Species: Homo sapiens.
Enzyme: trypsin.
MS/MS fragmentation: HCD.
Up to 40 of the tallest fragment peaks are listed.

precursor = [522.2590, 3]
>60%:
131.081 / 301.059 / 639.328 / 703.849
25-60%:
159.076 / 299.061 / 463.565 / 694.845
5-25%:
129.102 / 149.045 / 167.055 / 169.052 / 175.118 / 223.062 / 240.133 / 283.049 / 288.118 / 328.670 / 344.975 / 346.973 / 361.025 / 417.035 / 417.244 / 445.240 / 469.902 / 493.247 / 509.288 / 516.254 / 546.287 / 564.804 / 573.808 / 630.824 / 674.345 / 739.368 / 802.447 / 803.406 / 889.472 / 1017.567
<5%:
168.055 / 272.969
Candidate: SAEMEKSKQELER
Match confidence: near certain
PTMs: none; Precursor mass error: -0.7 ppm; Matched intensity: 63%; Cleavages seen: 11 of 12; Protein: Tripartite motif-containing protein 16 (TRIM16, O95361)
Peak identities:
a2: 131.081
b2: 159.076
y1: 175.118
b3: 288.118
y5-H2O^2: 328.670
y3: 417.244
y7^2: 445.240
y12^3: 493.247
y8^2: 509.288
prec-H2O^3: 516.254
y4: 546.287
y9-H2O^2: 564.804
y9^2: 573.808
y10^2: 639.328
y5: 674.345
y11-H2O^2: 694.845
y11^2: 703.849
y12^2: 739.368
y6: 802.447
y7: 889.472
y8: 1017.567